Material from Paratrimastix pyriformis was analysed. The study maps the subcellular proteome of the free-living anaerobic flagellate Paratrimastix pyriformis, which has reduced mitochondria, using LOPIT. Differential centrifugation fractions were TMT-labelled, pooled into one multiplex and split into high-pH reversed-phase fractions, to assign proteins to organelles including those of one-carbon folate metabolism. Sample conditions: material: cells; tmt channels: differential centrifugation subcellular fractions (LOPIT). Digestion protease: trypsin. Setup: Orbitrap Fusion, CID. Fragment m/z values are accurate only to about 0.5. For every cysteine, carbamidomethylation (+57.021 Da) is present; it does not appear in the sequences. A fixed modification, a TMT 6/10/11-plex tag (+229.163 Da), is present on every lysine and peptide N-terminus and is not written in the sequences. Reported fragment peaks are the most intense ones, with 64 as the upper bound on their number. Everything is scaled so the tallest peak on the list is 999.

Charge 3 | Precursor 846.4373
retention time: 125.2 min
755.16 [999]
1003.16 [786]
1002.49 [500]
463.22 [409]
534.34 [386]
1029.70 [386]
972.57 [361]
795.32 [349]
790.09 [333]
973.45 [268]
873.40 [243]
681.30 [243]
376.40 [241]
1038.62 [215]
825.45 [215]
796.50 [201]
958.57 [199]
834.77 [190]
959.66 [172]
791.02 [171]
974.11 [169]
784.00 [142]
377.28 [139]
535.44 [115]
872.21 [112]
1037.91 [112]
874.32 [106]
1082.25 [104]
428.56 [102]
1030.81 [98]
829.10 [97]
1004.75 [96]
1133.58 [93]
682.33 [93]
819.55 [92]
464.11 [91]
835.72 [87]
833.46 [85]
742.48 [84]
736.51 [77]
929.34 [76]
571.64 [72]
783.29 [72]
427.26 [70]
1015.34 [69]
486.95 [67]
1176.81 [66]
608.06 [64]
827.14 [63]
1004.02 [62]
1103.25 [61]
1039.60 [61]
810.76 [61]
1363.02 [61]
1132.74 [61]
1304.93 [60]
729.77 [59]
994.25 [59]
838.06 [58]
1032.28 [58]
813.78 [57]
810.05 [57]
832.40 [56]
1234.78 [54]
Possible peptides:
#1 FPNATLVCTQM[Oxidation]AYNFASK | 99%
Modifications: oxidation on M11; Molecular formula: C108[13C]8H179N25[15N]2O32S2; Monoisotopic mass: 2536.2860 Da; Mass error: +1.6 ppm; Backbone bonds with an ion: 9 of 17; Organism: Paratrimastix pyriformis
Fragment assignments:
376.40: y1
463.22: y2
464.11: y2 isotope
534.34: y3
535.44: y3 isotope
681.30: y4 or b10++
742.48: b5-H2O
755.16: b11++
783.29: y11++
790.09: b12++
795.32: y5
796.50: y5 isotope
872.21: b13++
873.40: b6
874.32: b6 isotope
958.57: y6
972.57: b7
973.45: b7 isotope
1002.49: b15++
1029.70: y7
1030.81: y7 isotope
1037.91: b16++
1132.74: b8